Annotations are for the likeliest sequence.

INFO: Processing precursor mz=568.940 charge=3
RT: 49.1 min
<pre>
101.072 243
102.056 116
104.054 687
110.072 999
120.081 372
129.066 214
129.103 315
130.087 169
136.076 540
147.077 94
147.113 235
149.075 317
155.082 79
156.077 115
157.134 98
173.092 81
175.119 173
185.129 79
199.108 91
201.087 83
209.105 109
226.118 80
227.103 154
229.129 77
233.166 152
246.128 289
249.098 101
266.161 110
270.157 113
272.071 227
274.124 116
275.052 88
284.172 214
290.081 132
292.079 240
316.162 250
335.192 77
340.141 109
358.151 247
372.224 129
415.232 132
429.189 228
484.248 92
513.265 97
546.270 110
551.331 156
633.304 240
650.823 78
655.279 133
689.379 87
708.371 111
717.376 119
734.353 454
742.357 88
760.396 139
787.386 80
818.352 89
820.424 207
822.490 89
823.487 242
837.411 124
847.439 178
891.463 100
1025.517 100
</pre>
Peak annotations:
101.07	immonium Q
102.06	immonium E
104.05	immonium M
110.07	immonium H
120.08	immonium F
129.10	y1-H2O
130.09	y1-NH3
136.08	immonium Y
147.11	y1
266.16	y2-H2O
284.17	y2
292.08	b2
429.19	int HQY
484.25	y4
513.27	y8++
650.82	y10++
760.40	y6
787.39	y12++
1025.52	y8
Possible sequences:
#1 MC[Carbamidomethyl]IFQHQYLAEHK	70%
#2 MC[Carbamidomethyl]LFQHQYLAEHK	30%
Mass alone cannot separate the I and L versions.

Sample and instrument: The peptides result from digestion with trypsin. MS instrument: Q Exactive HF | fragmentation: HCD.